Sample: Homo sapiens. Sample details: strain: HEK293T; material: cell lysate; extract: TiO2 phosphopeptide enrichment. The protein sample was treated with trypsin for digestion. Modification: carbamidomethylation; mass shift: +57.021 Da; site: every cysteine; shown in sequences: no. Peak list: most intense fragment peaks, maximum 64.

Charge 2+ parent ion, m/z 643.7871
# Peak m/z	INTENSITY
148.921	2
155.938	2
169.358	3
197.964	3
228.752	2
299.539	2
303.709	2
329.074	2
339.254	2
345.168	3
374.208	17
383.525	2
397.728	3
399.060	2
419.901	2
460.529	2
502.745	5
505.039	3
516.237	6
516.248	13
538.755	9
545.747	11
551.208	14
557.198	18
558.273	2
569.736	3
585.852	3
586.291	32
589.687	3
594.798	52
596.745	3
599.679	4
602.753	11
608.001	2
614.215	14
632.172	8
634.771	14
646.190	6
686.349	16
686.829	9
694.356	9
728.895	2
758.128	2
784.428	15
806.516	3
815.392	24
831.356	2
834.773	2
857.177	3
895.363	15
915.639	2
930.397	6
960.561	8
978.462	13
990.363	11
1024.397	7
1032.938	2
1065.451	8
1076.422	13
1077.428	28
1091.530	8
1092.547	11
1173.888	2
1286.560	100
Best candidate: PLYEGLGS(+79.97)GGEK
Conf.: 0.99
Modified residues: phosphorylation on S8
Molecular formula: C53H84N13O22P
Calculated monoisotopic mass: 1285.5591 Da
Cleavages seen: 4 of 11
Protein: Actin-related protein 10 (ACTR10, Q9NZ32)
Protein positions: 2-13
Organism: Homo sapiens
Precursor neutral mass: 1285.560 Da
Residues whose order the peaks leave open: P1-L2, E4-L6, S8-K12
Identified fragments: 374.208: b3 | 516.237: y6-H3PO4 | 557.198: y5 | 594.798: p-H3PO4++ | 614.215: y6 | 634.771: p-H2O++ | 686.349: y8-H3PO4 | 815.392: y9-H3PO4 | 895.363: y9-H2O | 978.462: y10-H3PO4 | 1076.422: y10 | 1091.530: y11-H3PO4 | 1286.560: p